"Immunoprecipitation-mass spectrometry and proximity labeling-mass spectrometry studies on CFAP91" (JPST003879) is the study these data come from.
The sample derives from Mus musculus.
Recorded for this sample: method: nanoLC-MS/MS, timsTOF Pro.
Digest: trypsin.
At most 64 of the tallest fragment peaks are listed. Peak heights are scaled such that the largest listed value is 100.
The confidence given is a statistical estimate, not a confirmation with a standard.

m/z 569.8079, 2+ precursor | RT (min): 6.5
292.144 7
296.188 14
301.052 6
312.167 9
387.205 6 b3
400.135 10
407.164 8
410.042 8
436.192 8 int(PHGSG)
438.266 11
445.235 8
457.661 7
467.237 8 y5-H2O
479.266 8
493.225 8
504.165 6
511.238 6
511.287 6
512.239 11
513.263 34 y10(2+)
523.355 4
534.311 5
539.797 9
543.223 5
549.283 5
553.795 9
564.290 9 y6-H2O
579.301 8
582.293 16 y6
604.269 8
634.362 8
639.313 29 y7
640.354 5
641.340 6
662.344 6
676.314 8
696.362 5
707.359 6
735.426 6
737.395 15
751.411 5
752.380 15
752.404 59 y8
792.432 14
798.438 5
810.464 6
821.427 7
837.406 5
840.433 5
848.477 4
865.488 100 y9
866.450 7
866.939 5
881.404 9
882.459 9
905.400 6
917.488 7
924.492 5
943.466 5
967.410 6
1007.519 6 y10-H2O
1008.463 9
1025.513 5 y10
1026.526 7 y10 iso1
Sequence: IC[+57.0215]LLGPHGSGK
Estimated probability: 0.99
Chemical formula: C49H83N15O14S
Monoisotopic mass: 1137.5965 Da
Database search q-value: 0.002
Protein match: Adenylate kinase 9 (Ak9, G3UYQ4)
Position in protein: 978-988
Measured neutral mass: 1137.601 Da
Order taken from the database: P6-K11